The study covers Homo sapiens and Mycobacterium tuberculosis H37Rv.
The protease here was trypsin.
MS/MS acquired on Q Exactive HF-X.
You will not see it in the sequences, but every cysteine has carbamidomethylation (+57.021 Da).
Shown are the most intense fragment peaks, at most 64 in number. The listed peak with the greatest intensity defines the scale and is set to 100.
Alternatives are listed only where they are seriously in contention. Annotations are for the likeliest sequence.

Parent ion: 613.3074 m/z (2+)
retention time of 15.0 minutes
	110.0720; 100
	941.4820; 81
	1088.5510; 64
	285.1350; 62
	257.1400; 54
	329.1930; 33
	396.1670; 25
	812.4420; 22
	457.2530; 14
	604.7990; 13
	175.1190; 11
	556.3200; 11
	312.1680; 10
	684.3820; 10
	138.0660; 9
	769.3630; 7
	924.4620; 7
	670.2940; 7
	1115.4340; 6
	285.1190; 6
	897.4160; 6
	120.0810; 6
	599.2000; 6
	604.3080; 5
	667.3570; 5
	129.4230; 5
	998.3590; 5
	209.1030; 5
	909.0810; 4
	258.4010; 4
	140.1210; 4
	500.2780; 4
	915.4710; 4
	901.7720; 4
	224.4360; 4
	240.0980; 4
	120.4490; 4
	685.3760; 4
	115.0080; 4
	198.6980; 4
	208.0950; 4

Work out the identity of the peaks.
175.1190: y1 +R
329.1930: y3 +PG
457.2530: y4 +Q
556.3200: y5 +V
684.3820: y6 +Q
812.4420: y7 +Q
941.4820: y8 +E
1088.5510: y9 +F
285.1350: b2 +HF
670.2940: b5 +EQQ
769.3630: b6 +V
897.4160: b7 +Q
312.1680: y3-NH3
667.3570: y6-NH3
924.4620: y8-NH3
396.1670: b3-H2O
257.1400: a2
604.3080: precursor-H2O(2+)
604.7990: precursor-NH3(2+)
110.0720: H immonium
120.0810: F immonium

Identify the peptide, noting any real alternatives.
HFEQQVQPGR (confidence 99%)